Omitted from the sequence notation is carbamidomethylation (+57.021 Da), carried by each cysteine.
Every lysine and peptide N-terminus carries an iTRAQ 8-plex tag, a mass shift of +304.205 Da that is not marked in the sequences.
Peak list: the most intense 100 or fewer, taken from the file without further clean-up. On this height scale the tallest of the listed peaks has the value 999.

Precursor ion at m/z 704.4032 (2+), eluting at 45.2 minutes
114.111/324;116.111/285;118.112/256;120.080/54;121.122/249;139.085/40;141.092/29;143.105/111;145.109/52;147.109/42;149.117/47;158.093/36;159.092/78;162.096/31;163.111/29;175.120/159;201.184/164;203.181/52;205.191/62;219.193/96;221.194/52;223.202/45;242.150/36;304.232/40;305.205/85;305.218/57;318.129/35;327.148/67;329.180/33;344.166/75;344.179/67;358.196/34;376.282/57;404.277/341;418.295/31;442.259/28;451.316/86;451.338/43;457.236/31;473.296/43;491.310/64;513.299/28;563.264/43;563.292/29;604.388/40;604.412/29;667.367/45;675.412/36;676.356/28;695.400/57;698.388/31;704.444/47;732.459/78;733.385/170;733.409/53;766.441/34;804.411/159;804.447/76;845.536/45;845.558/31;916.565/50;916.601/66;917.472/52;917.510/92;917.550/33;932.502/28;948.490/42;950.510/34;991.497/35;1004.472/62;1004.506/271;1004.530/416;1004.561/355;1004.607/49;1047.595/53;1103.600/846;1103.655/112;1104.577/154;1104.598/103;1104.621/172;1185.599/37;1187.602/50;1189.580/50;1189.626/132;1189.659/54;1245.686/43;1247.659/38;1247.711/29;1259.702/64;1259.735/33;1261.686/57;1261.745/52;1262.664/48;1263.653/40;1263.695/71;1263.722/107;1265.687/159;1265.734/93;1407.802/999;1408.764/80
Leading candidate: VSLAGLAMWR 0.99
Monoisotopic mass: 1406.8011 Da
Precursor error: -6.6 ppm
Neutral mass: 1406.792 Da
Order not shown by the fragments: none
Labelled peaks:
- y1, 175.12
- y4, 563.26
- y5, 676.36
- y6, 733.39
- y7, 804.41
- y8, 917.51
- y9, 1004.53
- b1, 404.28
- b2, 491.31
- b3, 604.39
- b5, 732.46
- b6, 845.54
- b7, 916.57
- b8, 1047.60
- y1-NH3, 158.09
- y2-NH3, 344.17
- b2-H2O, 473.30
- a1, 376.28
- p-H2O^2, 695.40
- p, 1407.80
- internal-LAG, 242.15
- internal-SLAG, 329.18
- immonium W, 159.09
- tag reporter, 114.11
- tag reporter, 116.11
- tag reporter, 118.11
- tag reporter, 121.12

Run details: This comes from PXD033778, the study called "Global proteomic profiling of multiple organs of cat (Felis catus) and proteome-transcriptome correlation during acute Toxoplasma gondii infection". Source organism: Felis catus. Experimental condition: time: 7 days post-infection. Proteolytic enzyme: trypsin. Instrument used: TripleTOF 5600.